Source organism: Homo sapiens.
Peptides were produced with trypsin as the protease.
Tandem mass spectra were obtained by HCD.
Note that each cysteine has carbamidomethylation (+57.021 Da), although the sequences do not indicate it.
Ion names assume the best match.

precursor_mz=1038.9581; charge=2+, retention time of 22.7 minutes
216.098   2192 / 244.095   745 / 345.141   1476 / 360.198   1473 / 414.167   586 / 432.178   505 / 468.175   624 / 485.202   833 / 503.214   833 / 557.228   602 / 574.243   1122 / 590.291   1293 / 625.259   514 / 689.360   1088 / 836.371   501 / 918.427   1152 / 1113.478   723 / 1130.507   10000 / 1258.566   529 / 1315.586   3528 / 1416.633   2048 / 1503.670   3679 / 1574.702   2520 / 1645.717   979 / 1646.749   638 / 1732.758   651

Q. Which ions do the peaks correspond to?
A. {"360.198": "y3 +GQR", "590.291": "y5 +TE", "689.360": "y6 +V", "918.427": "y8 +ND", "1130.507": "y10 +PD", "1258.566": "y11 +Q", "1315.586": "y12 +G", "1416.633": "y13 +T", "1503.670": "y14 +S", "1574.702": "y15 +A", "1645.717": "y16 +A", "1732.758": "y17 +S", "216.098": "b2 +TN", "345.141": "b3 +E", "432.178": "b4 +S", "503.214": "b5 +A", "574.243": "b6 +A", "1113.478": "y10-17", "414.167": "b4-18", "485.202": "b5-18", "557.228": "b6-17", "244.095": "int NE"}

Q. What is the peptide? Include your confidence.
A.
#1 TNESAASTGQPDNDVTEGQR | 99%

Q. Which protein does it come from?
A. RNA cytosine C(5)-methyltransferase NSUN2 (NSUN2, Q08J23), residues 718 to 737.

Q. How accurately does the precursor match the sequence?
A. Theoretical m/z = 1038.9569, thus error = +1.2 ppm.